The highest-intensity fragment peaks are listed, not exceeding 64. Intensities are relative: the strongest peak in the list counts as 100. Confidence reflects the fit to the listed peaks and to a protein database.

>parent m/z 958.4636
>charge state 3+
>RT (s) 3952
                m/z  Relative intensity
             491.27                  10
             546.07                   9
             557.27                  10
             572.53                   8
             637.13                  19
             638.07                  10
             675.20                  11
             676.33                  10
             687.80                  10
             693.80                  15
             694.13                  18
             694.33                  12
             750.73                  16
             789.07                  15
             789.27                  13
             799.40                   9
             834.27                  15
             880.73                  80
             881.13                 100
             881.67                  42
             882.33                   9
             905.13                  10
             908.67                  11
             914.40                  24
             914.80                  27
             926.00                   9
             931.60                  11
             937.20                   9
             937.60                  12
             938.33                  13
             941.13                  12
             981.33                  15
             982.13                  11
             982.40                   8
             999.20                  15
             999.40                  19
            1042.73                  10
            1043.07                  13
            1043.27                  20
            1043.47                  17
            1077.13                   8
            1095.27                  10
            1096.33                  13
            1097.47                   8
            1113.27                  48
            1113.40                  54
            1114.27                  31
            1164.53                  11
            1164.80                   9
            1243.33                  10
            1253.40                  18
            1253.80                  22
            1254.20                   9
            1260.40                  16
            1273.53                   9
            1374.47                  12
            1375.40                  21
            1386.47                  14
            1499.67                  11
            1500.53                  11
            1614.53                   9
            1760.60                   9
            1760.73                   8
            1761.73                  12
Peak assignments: 546.07 y4, 675.20 y5, 789.07 y6, 1113.40 y9, 557.27 y9(2+), 1260.40 y10, 1374.47 y11, 687.80 y11(2+), 834.27 b5, 981.33 b6, 1273.53 b8, 1386.47 b9, 1499.67 b10, 750.73 b10(2+), 1760.60 b12, 881.13 b12(2+), 1043.07 b15(2+), 1164.53 b17(2+), 1096.33 y9-NH3, 1097.47 y9-NH3 M+1, 1114.27 y9 M+1, 1500.53 b10 M+1
Ranking:
  (+304.21)-DQQSAFYEILNM(+15.99)PNLNEEQRN (near certain, 99%)
Mods: a TMTpro tag on the N-terminus and oxidation on M12; Formula: C116[13C]7H190N32[15N]2O43S; Calculated mass: 2872.3622 Da; Error: +2.3 ppm; Share of listed intensity explained: 38%; Bonds covered: 10 of 20; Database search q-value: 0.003; Protein's organism: Staphylococcus aureus; Measured neutral mass: 2872.369 Da; Cleavage: one end was not made by the enzyme; Order not fixed by the main ion series: D1-A5, Y7-E8, P13-L15, E18-N21

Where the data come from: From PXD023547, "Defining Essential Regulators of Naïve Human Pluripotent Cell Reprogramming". The sample is from Homo sapiens. The sample: material: pluripotent stem cell chromatin; extract: anti-PCGF3+5 chromatin immunoprecipitation (RIME). Digest: trypsin. Fragmentation was carried out by CID, with Orbitrap Fusion Lumos as the instrument. Fragments were measured at unit resolution, so match them within 0.5 m/z.